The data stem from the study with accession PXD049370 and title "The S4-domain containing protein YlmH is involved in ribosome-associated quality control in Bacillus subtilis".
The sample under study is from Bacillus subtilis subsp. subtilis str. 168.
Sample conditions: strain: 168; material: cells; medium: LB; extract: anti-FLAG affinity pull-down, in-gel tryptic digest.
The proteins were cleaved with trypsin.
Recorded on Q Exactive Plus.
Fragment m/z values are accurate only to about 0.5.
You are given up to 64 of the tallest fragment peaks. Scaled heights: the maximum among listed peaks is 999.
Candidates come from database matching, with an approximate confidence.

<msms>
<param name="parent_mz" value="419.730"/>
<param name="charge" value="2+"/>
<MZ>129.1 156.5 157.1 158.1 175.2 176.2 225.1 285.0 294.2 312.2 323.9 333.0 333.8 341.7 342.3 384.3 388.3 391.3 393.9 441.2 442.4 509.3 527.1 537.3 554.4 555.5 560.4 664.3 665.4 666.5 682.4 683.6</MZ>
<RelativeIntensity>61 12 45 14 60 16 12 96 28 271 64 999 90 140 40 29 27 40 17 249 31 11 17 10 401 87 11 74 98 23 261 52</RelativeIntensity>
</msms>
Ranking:
#1 GVQIEHR (50%)
#2 GVQLEHR (50%)
Observed mass: 837.445 Da
Annotated peaks under the best match: 129.1 = a2 | 175.2 = y1 | 285.0 = b3 | 294.2 = y2-H2O | 312.2 = y2 | 333.0 = b6^2 or y5-H2O^2 | 341.7 = y5^2 | 391.3 = y6^2 | 441.2 = y3 | 442.4 = y3 iso1 | 509.3 = b5-H2O | 554.4 = y4 | 555.5 = y4 iso1 | 665.4 = y5-NH3 | 666.5 = y5-NH3 iso1 | 682.4 = y5 | 683.6 = y5 iso1